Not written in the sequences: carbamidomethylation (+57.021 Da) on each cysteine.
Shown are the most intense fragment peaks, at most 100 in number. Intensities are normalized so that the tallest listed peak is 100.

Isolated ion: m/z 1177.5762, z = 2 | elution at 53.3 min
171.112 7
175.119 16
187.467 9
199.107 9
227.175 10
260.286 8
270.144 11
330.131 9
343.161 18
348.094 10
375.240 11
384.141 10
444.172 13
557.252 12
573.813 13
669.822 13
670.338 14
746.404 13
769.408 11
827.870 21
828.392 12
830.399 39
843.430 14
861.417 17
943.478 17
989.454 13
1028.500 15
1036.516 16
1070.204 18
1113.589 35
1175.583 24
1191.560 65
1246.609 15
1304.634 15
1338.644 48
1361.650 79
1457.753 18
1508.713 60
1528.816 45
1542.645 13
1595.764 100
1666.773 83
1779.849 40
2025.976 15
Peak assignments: 175.119 (y_1), 375.240 (y_3), 746.404 (y_6), 861.417 (y_7), 1191.560 (y_10), 1304.634 (y_11), 1361.650 (y_12), 1508.713 (y_13), 1595.764 (y_14), 1666.773 (y_15), 1779.849 (y_16), 843.430 (y_7-18), 444.172 (b_5-18), 557.252 (b_6-18), 670.338 (b_7-18), 171.112 (internal GL), 227.175 (internal IL)
Top hit: ESASSILASFGLSNEDLEELSR
Probability: 99%
Monoisotopic mass: 2353.1285 Da
Precursor error: +4.0 ppm
Intensity explained: 54%
Organism: Homo sapiens

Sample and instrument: Species: Homo sapiens. Sample details: run type: fraction series; strain: MHCC97H; material: cells; health: hepatocellular carcinoma; method: Q Exactive, data-dependent LC-MS/MS; fraction: fraction 10. Dissociation method: HCD.